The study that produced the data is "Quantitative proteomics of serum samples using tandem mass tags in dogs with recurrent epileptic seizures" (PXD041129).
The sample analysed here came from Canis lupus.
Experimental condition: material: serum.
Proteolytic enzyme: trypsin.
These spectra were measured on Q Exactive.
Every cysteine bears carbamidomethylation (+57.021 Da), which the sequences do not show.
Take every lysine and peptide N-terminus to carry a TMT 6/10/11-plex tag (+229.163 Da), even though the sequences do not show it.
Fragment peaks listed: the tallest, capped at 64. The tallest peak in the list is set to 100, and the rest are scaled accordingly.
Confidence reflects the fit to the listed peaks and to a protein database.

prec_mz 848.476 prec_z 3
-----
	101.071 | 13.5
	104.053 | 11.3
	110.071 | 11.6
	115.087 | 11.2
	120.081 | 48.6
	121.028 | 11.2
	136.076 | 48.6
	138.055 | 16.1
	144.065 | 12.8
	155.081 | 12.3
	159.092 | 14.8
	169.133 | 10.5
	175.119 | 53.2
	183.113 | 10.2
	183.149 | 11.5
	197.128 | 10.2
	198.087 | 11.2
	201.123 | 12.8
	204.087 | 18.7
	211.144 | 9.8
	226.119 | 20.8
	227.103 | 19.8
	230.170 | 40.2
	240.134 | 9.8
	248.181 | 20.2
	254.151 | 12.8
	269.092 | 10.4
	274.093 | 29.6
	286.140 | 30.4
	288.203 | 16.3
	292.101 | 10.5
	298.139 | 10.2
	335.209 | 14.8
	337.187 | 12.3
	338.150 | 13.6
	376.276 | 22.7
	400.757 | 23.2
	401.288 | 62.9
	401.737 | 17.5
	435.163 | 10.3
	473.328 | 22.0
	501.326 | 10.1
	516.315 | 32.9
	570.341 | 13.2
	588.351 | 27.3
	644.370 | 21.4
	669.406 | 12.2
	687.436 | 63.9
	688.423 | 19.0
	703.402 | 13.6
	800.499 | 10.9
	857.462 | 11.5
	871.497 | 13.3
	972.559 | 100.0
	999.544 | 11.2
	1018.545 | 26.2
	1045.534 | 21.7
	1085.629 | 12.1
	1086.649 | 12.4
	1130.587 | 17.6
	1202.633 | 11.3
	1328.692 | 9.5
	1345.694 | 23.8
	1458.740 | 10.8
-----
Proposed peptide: ASISVLGDILGSAMQNIQN[Deamidated]LLR (0.99)
PTMs: deamidation on N19; Molecular formula: C107[13C]4H192N29[15N]O35S; Theoretical neutral mass: 2542.3992 Da; Share of listed intensity explained: 50%; Cleavages seen: 15 of 21; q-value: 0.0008; Source protein: Alpha-2-macroglobulin (A2M, A0A8C0PDB0); Species: Canis lupus; Neutral mass: 2542.406 Da
Peak annotations: 101.071 (Q immonium), 104.053 (M immonium), 175.119 (y1), 183.113 (internal SI-H2O), 201.123 (internal SI), 230.170 (whole tag), 286.140 (internal LGD), 288.203 (y2), 401.288 (y3), 473.328 (a3), 501.326 (b3), 516.315 (y4), 570.341 (b4-H2O), 588.351 (b4), 644.370 (y5), 669.406 (b5-H2O), 687.436 (b5), 800.499 (b6), 871.497 (y7), 972.559 (b8), 999.544 (y8), 1085.629 (b9), 1130.587 (y9), 1345.694 (y12)